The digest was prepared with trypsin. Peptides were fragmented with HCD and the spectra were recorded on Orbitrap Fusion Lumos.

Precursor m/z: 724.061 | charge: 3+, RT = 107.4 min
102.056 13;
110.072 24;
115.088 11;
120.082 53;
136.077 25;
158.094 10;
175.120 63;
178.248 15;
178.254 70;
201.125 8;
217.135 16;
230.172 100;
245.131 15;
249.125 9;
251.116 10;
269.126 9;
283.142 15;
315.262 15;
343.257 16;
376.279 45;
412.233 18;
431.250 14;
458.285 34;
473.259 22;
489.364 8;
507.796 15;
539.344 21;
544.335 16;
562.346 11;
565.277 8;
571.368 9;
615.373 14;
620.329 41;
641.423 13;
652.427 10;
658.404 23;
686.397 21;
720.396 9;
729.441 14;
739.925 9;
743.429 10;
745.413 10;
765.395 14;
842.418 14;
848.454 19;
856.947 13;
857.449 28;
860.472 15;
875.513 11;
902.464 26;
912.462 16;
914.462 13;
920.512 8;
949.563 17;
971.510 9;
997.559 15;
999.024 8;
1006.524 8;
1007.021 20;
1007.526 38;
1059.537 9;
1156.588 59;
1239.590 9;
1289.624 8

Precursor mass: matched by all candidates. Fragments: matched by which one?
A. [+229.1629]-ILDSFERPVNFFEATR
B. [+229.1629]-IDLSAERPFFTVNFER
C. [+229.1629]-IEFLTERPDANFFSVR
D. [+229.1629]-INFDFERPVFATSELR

[+229.1629]-IDLSAERPFFTVNFER, listed as B.

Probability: 99%
Ion assignments:
* 102.056 = Imm-E
* 120.082 = Imm-F
* 158.094 = y1-17
* 175.120 = y1
* 230.172 = cleaved tag
* 283.142 = y4^2+
* 315.262 = a1
* 343.257 = b1
* 458.285 = b2
* 507.796 = b7^2+
* 565.277 = y4
* 571.368 = b3
* 658.404 = b4
* 729.441 = b5
* 765.395 = y6
* 856.947 = y14^2+
* 860.472 = b13^2+
* 912.462 = y7
* 914.462 = y15^2+
* 997.559 = b7-17
* 1059.537 = y8
* 1156.588 = y9